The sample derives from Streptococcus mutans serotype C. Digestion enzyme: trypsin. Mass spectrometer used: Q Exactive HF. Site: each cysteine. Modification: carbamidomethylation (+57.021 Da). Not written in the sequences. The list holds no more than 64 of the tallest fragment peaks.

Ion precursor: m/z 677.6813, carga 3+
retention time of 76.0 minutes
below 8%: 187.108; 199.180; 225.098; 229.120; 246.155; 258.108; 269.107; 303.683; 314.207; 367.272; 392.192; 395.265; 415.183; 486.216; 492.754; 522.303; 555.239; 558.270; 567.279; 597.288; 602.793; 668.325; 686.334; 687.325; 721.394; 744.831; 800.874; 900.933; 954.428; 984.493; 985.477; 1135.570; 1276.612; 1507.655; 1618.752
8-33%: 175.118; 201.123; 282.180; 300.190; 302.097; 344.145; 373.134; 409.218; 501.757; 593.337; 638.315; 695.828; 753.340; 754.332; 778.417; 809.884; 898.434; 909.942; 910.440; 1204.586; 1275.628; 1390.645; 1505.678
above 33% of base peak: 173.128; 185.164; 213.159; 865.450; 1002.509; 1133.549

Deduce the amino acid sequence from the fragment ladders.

Precursor m/z 677.6813, charge 3+, neutral mass 2030.022 Da.

Start at 19.018 (water plus a proton) and follow the y series from the C-terminus:
y1 175.118: +156.100 = R
y2 246.155: +71.037 = A
y3 409.218: +163.063 = Y
y4 522.303: +113.085 = L/I
y5 593.337: +71.034 = A
y6 721.394: +128.057 = Q
y7 778.417: +57.023 = G
y8 865.450: +87.033 = S
y9 1002.509: +137.059 = H
y10 1133.549: +131.040 = M
y11 1204.586: +71.037 = A
y12 1275.628: +71.042 = A
y13 1390.645: +115.017 = D
y14 1505.678: +115.033 = D
y15 1618.752: +113.074 = L/I
Difference between MH+ and the last y ion: 412.28 = a gap of unknown composition

b series read N-terminus first; origin at a proton (1.007):
b2 213.159: +212.152 = maybe L/I + V; order not shown
b3 300.190: +87.031 = S

From b 300.190, y 1618.752 and the neutral mass: 113.09 = L/I

The steps fix [gap 212.152]SLLDDAAMHSGQALYAR, where a mass stands for residues that they leave open. L is written for L/I.

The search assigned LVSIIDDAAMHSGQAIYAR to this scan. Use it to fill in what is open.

212.152: LV, 212.152 by calculation
Whole peptide: calculated 2030.026 Da, measured 2030.022.

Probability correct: 99%
Fragment ions:
| m/z | ion |
|---|---|
| 175.118 | y1 |
| 246.155 | y2 |
| 409.218 | y3 |
| 522.303 | y4 |
| 593.337 | y5 |
| 721.394 | y6 |
| 778.417 | y7 |
| 865.450 | y8 |
| 1002.509 | y9 |
| 501.757 | y9(2+) |
| 1133.549 | y10 |
| 567.279 | y10(2+) |
| 1204.586 | y11 |
| 602.793 | y11(2+) |
| 1275.628 | y12 |
| 638.315 | y12(2+) |
| 1390.645 | y13 |
| 695.828 | y13(2+) |
| 1505.678 | y14 |
| 753.340 | y14(2+) |
| 1618.752 | y15 |
| 809.884 | y15(2+) |
| 909.942 | y17(2+) |
| 213.159 | b2 |
| 300.190 | b3 |
| 392.192 | y3-NH3 |
| 984.493 | y9-H2O |
| 985.477 | y9-NH3 |
| 492.754 | y9-H2O(2+) |
| 558.270 | y10-H2O(2+) |
| 744.831 | y14-NH3(2+) |
| 800.874 | y15-H2O(2+) |
| 900.933 | y17-H2O(2+) |
| 282.180 | b3-H2O |
| 395.265 | b4-H2O |
| 185.164 | a2 |
| 173.128 | SI-CO internal |
| 187.108 | VS internal |
| 201.123 | SI internal |
| 225.098 | HS internal |
| 229.120 | ID internal |
| 258.108 | DAA internal |
| 269.107 | MH internal |
| 302.097 | DDA internal |
| 314.207 | SII internal |
| 344.145 | IDD internal |
| 373.134 | DDAA internal |
| 415.183 | IDDA internal |
| 910.440 | y17(2+)+i |